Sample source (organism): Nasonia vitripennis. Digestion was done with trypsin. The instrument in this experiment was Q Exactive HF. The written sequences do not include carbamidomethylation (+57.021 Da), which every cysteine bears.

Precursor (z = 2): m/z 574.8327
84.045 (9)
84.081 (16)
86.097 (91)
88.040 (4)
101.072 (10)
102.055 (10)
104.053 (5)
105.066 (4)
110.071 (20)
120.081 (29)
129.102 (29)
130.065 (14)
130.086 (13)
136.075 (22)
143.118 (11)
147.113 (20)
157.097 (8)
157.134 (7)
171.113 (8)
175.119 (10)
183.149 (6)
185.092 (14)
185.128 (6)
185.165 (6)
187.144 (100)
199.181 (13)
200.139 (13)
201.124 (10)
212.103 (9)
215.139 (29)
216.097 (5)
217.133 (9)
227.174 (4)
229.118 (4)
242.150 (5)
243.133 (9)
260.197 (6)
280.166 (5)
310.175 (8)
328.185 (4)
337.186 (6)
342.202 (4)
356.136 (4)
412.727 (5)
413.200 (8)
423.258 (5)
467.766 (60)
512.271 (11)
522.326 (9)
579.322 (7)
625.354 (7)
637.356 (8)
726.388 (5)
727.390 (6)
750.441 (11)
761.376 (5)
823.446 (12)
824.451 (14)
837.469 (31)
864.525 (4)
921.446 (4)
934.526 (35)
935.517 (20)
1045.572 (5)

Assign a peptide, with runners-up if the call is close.
TLPSIDVLYK
Probability: 0.99
Lower-ranked matches: none in contention

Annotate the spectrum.
84.081 is Imm-K-NH3 | 86.097 is Imm-L/I | 88.040 is Imm-D | 129.102 is y1-H2O | 130.086 is y1-NH3 | 136.075 is Imm-Y | 147.113 is y1 | 157.097 is int. PS-CO | 185.092 is int. PS | 187.144 is a2 | 201.124 is int. SI | 215.139 is b2 | 229.118 is int. ID | 310.175 is y2 | 328.185 is int. IDV | 413.200 is int. PSID | 423.258 is y3 | 467.766 is y8²⁺ | 512.271 is int. PSIDV | 522.326 is y4 | 625.354 is int. PSIDVL | 637.356 is y5 | 750.441 is y6 | 837.469 is y7 | 934.526 is y8
Likely co-fragmented peptide: LEVVKEVVPFYIQR, 3+, precursor 573.67. Ions: 175.119 is y1 | 243.133 is b2 | 342.202 is b3 | 579.322 is y4 | 726.388 is y5 | 823.446 is y6